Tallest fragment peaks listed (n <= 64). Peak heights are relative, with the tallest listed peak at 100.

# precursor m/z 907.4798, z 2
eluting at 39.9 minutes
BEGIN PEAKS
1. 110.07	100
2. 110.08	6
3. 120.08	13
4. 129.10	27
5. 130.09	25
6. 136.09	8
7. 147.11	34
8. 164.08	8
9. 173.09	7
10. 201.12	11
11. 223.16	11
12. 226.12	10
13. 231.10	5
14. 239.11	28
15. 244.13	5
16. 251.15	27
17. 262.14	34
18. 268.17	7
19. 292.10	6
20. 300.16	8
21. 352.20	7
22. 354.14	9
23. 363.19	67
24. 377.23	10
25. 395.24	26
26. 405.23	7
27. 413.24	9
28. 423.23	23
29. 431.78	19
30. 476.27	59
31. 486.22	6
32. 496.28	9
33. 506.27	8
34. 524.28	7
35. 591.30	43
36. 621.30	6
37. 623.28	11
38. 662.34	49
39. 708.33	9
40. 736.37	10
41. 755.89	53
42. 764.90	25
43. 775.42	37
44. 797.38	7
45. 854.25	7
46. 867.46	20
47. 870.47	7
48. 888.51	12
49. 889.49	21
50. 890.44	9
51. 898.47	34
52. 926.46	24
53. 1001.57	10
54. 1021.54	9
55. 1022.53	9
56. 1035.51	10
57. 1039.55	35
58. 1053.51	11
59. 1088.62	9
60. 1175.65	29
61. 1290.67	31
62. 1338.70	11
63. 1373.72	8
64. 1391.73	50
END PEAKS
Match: ATIHTDSSLLLADITDK (prob. 99%)
Modifications: none | Matched intensity: 83% | Bond coverage: 15 of 16 | Protein: Guanine deaminase (GDA, Q9Y2T3) | Residues: 143-159 | Protein's organism: Homo sapiens | Measured neutral mass: 1812.945 Da
Fragment ions: 110.07 is Imm-H; 129.10 is y1-H2O; 130.09 is y1-NH3; 147.11 is y1; 173.09 is b2; 201.12 is internal SL; 223.16 is internal IH-CO; 239.11 is internal HT; 244.13 is y2-H2O; 251.15 is internal IH; 262.14 is y2; 268.17 is b3-H2O; 300.16 is internal LAD; 352.20 is internal TIH; 354.14 is internal HTD; 363.19 is y3; 395.24 is a4; 405.23 is b4-H2O; 413.24 is internal LLAD; 423.23 is b4; 476.27 is y4; 496.28 is a5; 506.27 is b5-H2O; 524.28 is b5; 591.30 is y5; 621.30 is b6-H2O; 662.34 is y6; 708.33 is b7-H2O; 755.89 is y14-H2O 2+; 764.90 is y14 2+; 775.42 is y7; 888.51 is y8; 898.47 is parent-H2O 2+; 926.46 is b9; 1001.57 is y9; 1021.54 is b10-H2O; 1039.55 is b10; 1088.62 is y10; 1175.65 is y11; 1290.67 is y12; 1338.70 is b13; 1373.72 is y13-H2O; 1391.73 is y13

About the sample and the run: Source species: Homo sapiens. Ion dissociation was performed by HCD.